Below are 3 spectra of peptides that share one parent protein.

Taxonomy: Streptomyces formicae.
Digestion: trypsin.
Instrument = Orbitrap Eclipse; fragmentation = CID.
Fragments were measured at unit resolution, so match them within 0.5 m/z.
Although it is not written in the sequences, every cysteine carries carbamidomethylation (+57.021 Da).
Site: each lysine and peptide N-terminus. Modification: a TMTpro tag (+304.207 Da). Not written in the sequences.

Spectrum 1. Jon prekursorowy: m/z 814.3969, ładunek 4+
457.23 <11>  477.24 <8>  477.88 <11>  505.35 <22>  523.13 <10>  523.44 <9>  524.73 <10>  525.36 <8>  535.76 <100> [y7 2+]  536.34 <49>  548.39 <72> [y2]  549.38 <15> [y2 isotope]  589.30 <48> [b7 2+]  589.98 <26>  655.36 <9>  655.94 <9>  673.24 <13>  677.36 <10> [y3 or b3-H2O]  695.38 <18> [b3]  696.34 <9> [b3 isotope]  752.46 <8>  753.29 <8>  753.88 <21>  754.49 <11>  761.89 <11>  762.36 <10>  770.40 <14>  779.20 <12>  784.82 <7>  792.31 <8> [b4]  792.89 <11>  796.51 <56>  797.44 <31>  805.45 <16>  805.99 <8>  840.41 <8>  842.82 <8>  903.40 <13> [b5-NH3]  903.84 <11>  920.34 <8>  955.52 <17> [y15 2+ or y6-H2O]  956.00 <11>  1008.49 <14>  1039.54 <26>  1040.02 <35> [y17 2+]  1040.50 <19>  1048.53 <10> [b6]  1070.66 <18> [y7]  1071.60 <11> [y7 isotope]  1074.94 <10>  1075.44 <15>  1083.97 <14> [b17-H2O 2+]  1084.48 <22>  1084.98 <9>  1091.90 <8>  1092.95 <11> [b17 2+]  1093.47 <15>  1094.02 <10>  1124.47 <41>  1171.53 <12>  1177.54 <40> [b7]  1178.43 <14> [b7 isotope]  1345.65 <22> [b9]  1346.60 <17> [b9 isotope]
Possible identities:
- DDCPQQEPAPQPEADTTPPQAEPK, probability 99%

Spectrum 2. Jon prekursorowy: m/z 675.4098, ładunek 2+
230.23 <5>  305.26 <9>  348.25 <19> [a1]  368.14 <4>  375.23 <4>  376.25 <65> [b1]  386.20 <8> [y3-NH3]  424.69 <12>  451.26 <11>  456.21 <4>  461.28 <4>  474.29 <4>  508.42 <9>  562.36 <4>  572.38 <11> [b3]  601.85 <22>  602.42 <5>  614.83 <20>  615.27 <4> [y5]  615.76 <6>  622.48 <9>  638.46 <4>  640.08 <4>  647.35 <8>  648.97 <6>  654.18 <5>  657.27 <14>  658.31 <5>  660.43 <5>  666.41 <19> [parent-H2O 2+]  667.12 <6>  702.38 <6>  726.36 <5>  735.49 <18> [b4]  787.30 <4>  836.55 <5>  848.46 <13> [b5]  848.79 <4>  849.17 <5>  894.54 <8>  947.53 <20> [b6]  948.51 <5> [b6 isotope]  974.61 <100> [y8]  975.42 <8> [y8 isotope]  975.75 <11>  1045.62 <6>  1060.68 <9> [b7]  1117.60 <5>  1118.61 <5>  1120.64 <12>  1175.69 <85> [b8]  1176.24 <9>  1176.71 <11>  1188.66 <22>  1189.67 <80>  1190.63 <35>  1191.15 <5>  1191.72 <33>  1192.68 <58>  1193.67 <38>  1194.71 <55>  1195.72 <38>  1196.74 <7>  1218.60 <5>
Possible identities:
- APVYLVLDR, probability 99%

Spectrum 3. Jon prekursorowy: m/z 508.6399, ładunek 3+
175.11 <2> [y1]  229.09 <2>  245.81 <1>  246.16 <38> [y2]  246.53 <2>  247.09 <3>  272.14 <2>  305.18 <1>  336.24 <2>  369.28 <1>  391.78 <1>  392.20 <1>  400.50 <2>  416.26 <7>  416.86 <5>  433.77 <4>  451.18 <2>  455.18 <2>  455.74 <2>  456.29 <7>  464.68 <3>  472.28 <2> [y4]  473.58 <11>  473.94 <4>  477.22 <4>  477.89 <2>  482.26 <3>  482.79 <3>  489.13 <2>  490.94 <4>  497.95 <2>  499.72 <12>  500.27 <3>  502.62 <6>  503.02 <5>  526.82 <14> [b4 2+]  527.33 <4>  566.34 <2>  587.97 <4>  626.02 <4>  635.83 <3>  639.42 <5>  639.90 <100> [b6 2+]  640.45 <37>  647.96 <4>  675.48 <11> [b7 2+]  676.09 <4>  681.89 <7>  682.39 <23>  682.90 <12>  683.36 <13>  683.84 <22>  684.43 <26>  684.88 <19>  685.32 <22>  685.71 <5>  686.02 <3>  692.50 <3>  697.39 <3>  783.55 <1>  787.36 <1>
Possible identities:
- KESVPEAR, probability 98%

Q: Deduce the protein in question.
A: VWFA domain-containing protein (KY5_4166c, A0A291QCI0).

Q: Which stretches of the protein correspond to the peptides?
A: KESVPEAR (16-23), DDCPQQEPAPQPEADTTPPQAEPK (325-348), APVYLVLDR (425-433).

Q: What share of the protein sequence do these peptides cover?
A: Covered: 41 of 609 residues = 7%.